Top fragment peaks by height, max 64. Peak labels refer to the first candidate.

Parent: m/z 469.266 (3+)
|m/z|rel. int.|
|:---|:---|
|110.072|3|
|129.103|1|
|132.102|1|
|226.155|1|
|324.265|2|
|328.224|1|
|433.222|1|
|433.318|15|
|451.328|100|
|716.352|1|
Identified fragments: y1 +L 132.102 | y3 +PV 328.224 | b3 +REF 433.222 | b5 +PW 716.352 | imm. H 110.072
Possible sequences: {"REFPWHPKPVL": "90%"}
Elemental formula: C69H100N18O14
Monoisotopic mass: 1404.7666 Da
Intensity explained: 6%
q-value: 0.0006
Species: Homo sapiens
Stretches of unproven order: R1-F3, P4-W5, H6-K8, P9-V10

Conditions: Sample species: Homo sapiens. The sample: strain: HAP1; material: cultured cells; extract: HLA class I immunopeptides (W6/32 immunoprecipitation). Digestion enzyme: none used. Peptides were fragmented with HCD and the spectra were recorded on Q Exactive HF.